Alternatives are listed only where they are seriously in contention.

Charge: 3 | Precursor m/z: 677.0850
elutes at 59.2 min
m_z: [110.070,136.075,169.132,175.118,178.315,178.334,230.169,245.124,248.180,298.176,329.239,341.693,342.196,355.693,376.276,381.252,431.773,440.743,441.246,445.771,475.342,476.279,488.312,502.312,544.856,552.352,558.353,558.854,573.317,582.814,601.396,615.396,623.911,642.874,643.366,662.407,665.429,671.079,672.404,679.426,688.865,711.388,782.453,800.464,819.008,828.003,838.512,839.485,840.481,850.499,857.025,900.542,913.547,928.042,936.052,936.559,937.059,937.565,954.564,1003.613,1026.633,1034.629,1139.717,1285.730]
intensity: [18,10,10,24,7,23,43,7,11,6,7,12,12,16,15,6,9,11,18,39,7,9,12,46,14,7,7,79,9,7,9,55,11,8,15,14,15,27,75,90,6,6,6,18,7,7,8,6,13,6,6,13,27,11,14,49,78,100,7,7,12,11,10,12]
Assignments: 175.118 (y1) | 230.169 (tag ion) | 245.124 (y2-17) | 298.176 (internal PVT) | 381.252 (b3^2+) | 445.771 (b4^2+) | 476.279 (y4) | 502.312 (b5^2+) | 558.854 (b6^2+) | 615.396 (b7^2+) | 671.079 (prec-18^3+) | 672.404 (y6) | 679.426 (b8^2+) | 782.453 (y7-18) | 800.464 (y7) | 819.008 (b11-18^2+) | 828.003 (b11^2+) | 857.025 (y13^2+) | 913.547 (y8) | 1003.613 (b5) | 1026.633 (y9) | 1139.717 (y10)
ID: (tmt)-SSK(tmt)ELLLQPVTISR (0.99)
PTMs: a TMT 6/10/11-plex tag on the N-terminus and a TMT 6/10/11-plex tag on K3; Chemical formula: C85[13C]8H163N21[15N]2O26; Protein match: Actin-related protein 2/3 complex subunit 4 (ARPC4, P59998); Residues: 42-55; Protein's organism: Homo sapiens; Observed mass: 2028.233 Da; Order not fixed by the main ion series: S2-K3, P9-V10, I12-S13

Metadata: Sample source (organism): Homo sapiens. Sample conditions: material: cultured cells. Digestion: trypsin. The spectra come from Orbitrap Fusion Lumos, and fragmentation was by HCD.